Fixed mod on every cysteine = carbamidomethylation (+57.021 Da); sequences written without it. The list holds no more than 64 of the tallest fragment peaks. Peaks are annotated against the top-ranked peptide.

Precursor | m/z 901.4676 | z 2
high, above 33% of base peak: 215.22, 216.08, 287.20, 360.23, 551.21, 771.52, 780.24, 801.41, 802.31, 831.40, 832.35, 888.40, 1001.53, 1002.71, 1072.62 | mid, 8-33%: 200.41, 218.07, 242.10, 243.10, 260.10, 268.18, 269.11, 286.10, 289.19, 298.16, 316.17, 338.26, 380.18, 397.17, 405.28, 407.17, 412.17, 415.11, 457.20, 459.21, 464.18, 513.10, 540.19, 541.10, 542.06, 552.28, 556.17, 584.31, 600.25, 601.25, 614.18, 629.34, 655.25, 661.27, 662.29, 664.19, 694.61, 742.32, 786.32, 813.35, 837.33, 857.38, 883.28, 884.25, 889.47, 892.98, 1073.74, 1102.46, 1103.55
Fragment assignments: y(2) +IK at 260.10 | y(3) +F at 407.17 | y(4) +G at 464.18 | y(5) +S at 551.21 | y(6) +I at 664.19 | y(8) +SH at 888.40 | y(9) +L at 1001.53 | y(10) +A at 1072.62 | y(12)^2+ +WE at 694.61 | b(3) +AQS at 287.20 | b(4) +Q at 415.11 | b(5) +W at 601.25 | y(2)-H2O at 242.10 | y(2)-NH3 at 243.10 | b(4)-H2O at 397.17 | b(5)-NH3 at 584.31 | y(7) or b(7) at 801.41 | y(5) 13C at 552.28 | y(8) 13C at 889.47 | y(9) 13C at 1002.71 | y(10) 13C at 1073.74
Candidate peptides:
1) AQSQWEALSHISGFIK [firm, 99%]
Modifications: none
Molecular formula: C82H124N22O24
Theoretical neutral mass: 1800.9159 Da
Mass error: +2.6 ppm
Share of listed intensity explained: 40%
Bond coverage: 11 of 15
Source protein: Uncharacterized protein YdbC (ydbC, P96598)
Organism: Bacillus subtilis
Observed mass: 1800.921 Da

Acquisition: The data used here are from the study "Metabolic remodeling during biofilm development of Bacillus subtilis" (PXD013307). Species sampled: Bacillus subtilis subsp. subtilis NCIB 3610 = ATCC 6051 = DSM 10. Sample details: strain: NCIB 3610; material: pellicle biofilm cells; time: 32 h. Proteolysis: trypsin. Fragmentation = HCD. Fragment masses are of low resolution, good to about 0.5 m/z.